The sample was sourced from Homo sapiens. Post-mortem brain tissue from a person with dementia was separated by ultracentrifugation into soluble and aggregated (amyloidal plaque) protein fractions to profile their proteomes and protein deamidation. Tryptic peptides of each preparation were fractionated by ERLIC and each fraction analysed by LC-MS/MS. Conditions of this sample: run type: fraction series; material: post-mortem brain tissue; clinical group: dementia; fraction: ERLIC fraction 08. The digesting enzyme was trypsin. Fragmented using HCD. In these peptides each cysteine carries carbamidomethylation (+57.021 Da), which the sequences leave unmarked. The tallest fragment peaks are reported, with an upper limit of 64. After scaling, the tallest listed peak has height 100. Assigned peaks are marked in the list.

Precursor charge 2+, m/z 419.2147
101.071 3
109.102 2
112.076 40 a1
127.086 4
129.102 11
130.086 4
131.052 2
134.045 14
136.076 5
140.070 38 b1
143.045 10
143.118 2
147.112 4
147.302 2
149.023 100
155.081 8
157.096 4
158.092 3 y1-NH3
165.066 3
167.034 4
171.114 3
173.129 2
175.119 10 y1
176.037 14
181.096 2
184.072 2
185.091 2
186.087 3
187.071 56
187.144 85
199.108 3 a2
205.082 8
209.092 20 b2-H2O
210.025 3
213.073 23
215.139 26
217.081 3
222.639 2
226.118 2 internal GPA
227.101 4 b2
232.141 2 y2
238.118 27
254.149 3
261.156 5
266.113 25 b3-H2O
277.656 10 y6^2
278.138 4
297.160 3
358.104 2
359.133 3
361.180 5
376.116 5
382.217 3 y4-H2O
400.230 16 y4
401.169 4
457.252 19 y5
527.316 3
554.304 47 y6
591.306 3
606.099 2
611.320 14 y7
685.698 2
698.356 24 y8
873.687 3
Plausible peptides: {"[Acetyl]-PSGPGPAGR": "high, 99%"}
Formula: C35H56N12O12 | Calculated mass: 836.4141 Da | Intensity explained: 36% | Residues the ladder does not order: P6-A7